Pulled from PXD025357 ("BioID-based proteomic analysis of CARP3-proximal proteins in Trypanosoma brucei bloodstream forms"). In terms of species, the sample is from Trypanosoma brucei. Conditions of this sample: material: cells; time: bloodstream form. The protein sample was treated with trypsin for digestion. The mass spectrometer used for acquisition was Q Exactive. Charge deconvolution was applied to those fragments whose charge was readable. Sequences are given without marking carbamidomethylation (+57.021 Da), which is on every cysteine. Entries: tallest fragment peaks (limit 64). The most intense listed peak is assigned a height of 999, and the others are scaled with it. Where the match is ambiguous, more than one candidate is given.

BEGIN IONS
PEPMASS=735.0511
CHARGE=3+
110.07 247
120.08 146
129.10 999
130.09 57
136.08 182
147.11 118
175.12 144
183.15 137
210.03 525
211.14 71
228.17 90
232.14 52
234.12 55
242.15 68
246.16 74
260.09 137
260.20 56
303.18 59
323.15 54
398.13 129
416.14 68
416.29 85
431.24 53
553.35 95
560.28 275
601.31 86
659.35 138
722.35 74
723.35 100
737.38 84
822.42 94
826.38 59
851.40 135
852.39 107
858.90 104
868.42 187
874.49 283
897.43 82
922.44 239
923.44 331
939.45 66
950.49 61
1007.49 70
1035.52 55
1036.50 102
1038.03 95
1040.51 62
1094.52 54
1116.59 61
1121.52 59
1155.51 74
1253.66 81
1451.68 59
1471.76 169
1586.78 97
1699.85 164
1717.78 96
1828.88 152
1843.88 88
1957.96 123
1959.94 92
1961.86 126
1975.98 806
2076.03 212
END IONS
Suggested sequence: KVFEIDFAHNQPSHHGVIK
Estimated confidence: very high
PTMs: none
Calculated monoisotopic mass: 2202.1334 Da
Precursor error: -0.9 ppm
Bond coverage: 13 of 18
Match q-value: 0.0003
Identified fragments:
- 147.11: y1
- 260.20: y2
- 416.29: y4
- 553.35: y5
- 874.49: y8
- 1116.59: y10
- 1253.66: y11
- 1471.76: y13
- 1586.78: y14
- 1699.85: y15
- 1975.98: y17
- 1038.03: y18^2
- 228.17: b2
- 601.31: b10^2
- 129.10: y1-H2O
- 130.09: y1-NH3
- 1957.96: y17-H2O
- 211.14: b2-NH3
- 323.15: int(AHN)
- 110.07: immonium H
- 120.08: immonium F